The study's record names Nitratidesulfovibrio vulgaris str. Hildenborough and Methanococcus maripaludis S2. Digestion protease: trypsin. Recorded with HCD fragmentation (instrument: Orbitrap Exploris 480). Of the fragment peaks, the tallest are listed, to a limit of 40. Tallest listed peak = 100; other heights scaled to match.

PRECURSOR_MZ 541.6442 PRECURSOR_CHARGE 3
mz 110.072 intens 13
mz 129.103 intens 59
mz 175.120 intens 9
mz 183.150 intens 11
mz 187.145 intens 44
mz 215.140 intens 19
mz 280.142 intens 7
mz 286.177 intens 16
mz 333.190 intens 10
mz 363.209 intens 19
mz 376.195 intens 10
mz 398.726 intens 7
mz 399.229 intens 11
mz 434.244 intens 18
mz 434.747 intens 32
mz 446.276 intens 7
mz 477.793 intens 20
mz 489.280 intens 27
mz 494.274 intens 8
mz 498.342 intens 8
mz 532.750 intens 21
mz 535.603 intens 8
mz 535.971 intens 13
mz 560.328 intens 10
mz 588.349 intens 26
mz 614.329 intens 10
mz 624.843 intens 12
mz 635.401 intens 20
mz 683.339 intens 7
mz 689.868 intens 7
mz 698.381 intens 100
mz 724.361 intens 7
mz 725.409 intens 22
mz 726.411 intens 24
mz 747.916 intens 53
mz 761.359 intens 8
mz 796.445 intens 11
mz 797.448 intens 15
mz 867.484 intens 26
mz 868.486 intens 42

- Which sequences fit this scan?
  KVFEVNRDHPILR (firm, 99%)

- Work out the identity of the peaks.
  y1 = 175.12 | y4 = 498.34 | y5 = 635.40 | y9^2 = 560.33 | y10^2 = 624.84 | y11^2 = 698.38 | y12^2 = 747.92 | y11-NH3^2 = 689.87 | parent-NH3^3 = 535.97 | Imm-H = 110.07
Another precursor seems to contribute: TIAAHVLSGGR [z=2] - b2 = 215.14 | b3 = 286.18 | y4 = 376.20 | y5 = 489.28 | b5 = 494.27 | y6 = 588.35 | y7 = 725.41 | y8 = 796.45 | y9 = 867.48